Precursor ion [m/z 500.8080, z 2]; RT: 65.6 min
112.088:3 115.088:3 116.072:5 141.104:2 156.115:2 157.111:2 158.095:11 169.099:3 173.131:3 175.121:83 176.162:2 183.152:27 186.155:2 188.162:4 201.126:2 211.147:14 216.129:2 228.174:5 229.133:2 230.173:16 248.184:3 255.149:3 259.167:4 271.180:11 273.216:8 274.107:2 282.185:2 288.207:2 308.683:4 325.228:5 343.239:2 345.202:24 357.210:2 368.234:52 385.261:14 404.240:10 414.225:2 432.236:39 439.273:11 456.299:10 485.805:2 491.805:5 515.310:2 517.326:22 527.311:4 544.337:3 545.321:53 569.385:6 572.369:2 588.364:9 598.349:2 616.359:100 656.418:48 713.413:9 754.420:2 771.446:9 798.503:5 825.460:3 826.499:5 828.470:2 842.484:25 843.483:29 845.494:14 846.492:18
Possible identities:
  (tmt)-DSIAPIR, very strong
Mods: a TMT 6/10/11-plex tag on the N-terminus
Molecular formula: C41[13C]4H78N11[15N]O13
Matched intensity: 79%
Precursor neutral mass: 999.601 Da
Peak annotations: R-NH3 immonium (112.088); internal AP-CO (141.104); y1-H2O (157.111); y1-NH3 (158.095); internal AP (169.099); internal SI-CO (173.131); y1 (175.121); internal PI-CO (183.152); internal SI (201.126); internal PI (211.147); cleaved tag (230.173); y2-NH3 (271.180); internal IAP (282.185); y2 (288.207); b1 (345.202); y3-NH3 (368.234); y3 (385.261); a2 (404.240); b2-H2O (414.225); b2 (432.236); y4-NH3 (439.273); y4 (456.299); prec-H2O²⁺ (491.805); a3 (517.326); b3-H2O (527.311); b3 (545.321); y5 (569.385); a4 (588.364); b4-H2O (598.349); b4 (616.359); y6 (656.418); b5 (713.413); a6 (798.503); b6 (826.499)

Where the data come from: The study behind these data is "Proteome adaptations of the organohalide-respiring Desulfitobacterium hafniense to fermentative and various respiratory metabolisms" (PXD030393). Biological source: Desulfitobacterium hafniense DCB-2. Sample conditions: strain: DCB-2; material: cells; extract: OFF-Gel peptide fraction; fraction: 06. Protease for the digest: trypsin. Run on Orbitrap Fusion Lumos, fragmented with HCD.